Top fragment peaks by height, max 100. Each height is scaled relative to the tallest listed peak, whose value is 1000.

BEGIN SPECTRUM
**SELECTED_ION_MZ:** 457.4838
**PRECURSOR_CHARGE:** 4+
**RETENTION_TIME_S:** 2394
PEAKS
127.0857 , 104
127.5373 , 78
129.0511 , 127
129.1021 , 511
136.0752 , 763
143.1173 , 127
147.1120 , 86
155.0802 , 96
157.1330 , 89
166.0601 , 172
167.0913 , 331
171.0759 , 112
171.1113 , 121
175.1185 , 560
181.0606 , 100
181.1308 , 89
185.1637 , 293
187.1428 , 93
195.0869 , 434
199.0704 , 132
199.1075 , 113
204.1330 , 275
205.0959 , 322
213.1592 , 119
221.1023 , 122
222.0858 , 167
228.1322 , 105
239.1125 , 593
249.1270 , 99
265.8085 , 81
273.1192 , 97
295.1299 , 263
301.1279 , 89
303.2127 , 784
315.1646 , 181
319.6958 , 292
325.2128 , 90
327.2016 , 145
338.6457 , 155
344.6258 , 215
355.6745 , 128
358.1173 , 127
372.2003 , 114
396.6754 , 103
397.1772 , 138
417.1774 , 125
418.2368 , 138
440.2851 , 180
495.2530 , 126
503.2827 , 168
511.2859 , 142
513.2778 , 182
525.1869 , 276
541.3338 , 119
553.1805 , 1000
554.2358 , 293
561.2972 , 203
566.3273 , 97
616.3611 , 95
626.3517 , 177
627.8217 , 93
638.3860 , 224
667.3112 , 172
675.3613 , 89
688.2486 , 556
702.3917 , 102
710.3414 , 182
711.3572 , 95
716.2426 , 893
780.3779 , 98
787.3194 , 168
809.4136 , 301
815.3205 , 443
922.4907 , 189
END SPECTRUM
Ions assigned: 175.1185 (y1), 303.2127 (y2), 418.2368 (y3), 710.3414 (y5), 355.6745 (y5(2+)), 809.4136 (y6), 922.4907 (y7), 239.1125 (b2), 396.6754 (b7(2+)), 221.1023 (b2-18), 417.1774 (int. PGFD), 554.2358 (int. PGFDH), 667.3112 (int. PGFDHI), 136.0752 (immonium Y)
Rank 1: THPGFDHIIVYEDKR (confident)
Calculated monoisotopic mass: 1825.9111 Da | Error: -2.8 ppm | Matched intensity: 27% | Bonds covered: 8 of 14 | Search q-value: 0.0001 | Order not fixed by the main ion series: T1-H2, P3-H7, Y11-E12

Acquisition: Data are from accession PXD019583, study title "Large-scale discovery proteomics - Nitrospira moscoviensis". Source organism: Nitrospira moscoviensis. Proteolysis was carried out with trypsin. Recorded on Q Exactive.